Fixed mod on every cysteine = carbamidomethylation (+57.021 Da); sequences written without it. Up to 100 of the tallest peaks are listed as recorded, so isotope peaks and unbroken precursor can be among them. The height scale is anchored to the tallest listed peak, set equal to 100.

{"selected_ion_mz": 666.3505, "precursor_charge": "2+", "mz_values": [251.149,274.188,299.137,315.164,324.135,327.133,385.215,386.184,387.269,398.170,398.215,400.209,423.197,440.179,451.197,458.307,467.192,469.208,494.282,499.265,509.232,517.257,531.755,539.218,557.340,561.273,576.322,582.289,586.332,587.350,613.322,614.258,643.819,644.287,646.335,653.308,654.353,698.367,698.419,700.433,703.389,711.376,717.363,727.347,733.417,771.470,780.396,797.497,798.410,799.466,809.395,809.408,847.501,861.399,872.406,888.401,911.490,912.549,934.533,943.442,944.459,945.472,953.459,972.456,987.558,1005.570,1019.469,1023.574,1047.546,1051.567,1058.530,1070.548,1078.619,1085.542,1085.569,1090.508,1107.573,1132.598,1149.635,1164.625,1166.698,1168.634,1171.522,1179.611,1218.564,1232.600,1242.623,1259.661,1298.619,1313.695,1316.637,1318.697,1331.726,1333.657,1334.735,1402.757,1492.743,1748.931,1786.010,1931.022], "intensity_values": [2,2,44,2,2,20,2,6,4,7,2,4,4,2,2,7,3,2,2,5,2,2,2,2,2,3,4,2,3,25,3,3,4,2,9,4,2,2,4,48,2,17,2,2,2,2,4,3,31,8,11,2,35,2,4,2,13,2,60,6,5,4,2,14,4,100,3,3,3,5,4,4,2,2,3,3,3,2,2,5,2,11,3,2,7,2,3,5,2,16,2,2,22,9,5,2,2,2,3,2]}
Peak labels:
- y2 +VR, 274.188
- y3 +L, 387.269
- y4 +A, 458.307
- y5 +E, 587.350
- y6 +L, 700.433
- y7 +F, 847.501
- y8 +S, 934.533
- y9 +A, 1005.570
- y10 +Y, 1168.634
- b2 +YY, 327.133
- b3 +A, 398.170
- y9-H2O, 987.558
- y9-H2O^2, 494.282
- b4-H2O, 467.192
- b5-H2O, 614.258
- b6-H2O, 727.347
- a2, 299.137
- int. YASF, 469.208
Possible sequences:
  YYASFLEALVR | 99%
Elemental formula: C64H94N14O17; Error: -4.3 ppm; Bond coverage: 9 of 10; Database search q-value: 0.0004; Residues the ladder does not order: V10-R11

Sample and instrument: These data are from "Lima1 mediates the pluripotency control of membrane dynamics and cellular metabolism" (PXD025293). Taxonomy: Mus musculus. The sample: treatment: proximity-dependent biotinylation of Lima1 interactors; extract: anti-biotin antibody enrichment of biotinylated peptides. The peptides result from digestion with trypsin. The data come from timsTOF Pro. Note that fragments of known charge are reported as if singly charged.